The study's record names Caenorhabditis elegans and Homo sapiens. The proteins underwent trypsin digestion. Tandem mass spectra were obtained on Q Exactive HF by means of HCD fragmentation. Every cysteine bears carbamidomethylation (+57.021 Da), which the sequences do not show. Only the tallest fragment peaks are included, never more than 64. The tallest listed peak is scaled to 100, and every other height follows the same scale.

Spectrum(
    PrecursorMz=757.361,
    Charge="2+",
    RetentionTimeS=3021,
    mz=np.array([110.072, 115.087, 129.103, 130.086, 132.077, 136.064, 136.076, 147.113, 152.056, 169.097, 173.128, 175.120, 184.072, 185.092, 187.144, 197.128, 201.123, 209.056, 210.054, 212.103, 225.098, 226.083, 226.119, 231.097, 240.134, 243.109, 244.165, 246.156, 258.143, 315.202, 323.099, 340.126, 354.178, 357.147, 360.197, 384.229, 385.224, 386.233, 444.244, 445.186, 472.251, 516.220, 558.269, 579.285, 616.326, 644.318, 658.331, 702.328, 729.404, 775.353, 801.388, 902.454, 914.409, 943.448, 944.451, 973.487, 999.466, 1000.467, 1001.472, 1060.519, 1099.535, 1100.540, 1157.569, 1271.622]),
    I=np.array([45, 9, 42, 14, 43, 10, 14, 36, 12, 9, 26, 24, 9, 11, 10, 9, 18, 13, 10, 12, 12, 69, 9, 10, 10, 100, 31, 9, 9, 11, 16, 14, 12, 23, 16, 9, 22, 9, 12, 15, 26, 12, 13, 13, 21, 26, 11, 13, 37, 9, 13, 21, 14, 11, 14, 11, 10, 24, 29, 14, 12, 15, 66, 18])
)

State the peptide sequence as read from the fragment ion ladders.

The precursor, m/z 757.361 with charge state 2+, has neutral mass 1512.707 Da.

The y ladder begins at 19.018 (water plus a proton) and is read from the C-terminus:
y1 147.113: +128.095 = K
y2 244.165: +97.052 = P
y3 315.202: +71.037 = A
y4 444.244: +129.042 = E
y6 702.328: +258.084 = a gap consistent with E + E
y7 801.388: +99.060 = V
y8 902.454: +101.066 = T
y9 973.487: +71.033 = A
y10 1060.519: +87.032 = S
y11 1157.569: +97.050 = P
y12 1271.622: +114.053 = N
From the last y ion up to MH+: 242.09 = perhaps N + Q (order unknown)

For the b series, read from the N-terminus and start from a proton (1.007):
b2 243.109: +242.102 = perhaps N + Q (order unknown)
b3 357.147: +114.038 = N

From these steps alone: [242.102 Da]NPSATV[258.084 Da]EAPK.

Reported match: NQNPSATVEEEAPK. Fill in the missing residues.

242.102 Da is NQ, whose residues add up to 242.102.
258.084 Da is EE, whose residues add up to 258.085.
Calculated mass 1512.706 Da; observed 1512.707 Da.

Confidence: 99%
Fragment matches:
243.11  b2
226.08  b2-NH3
1157.57  y11
129.10  y1-H2O
147.11  y1
244.17  y2
357.15  b3
902.45  y8
1271.62  y12
130.09  y1-NH3
1060.52  y10
340.13  b3-NH3
702.33  y6
579.29  y11++
801.39  y7
225.10  b2-H2O
444.24  y4
315.20  y3
973.49  y9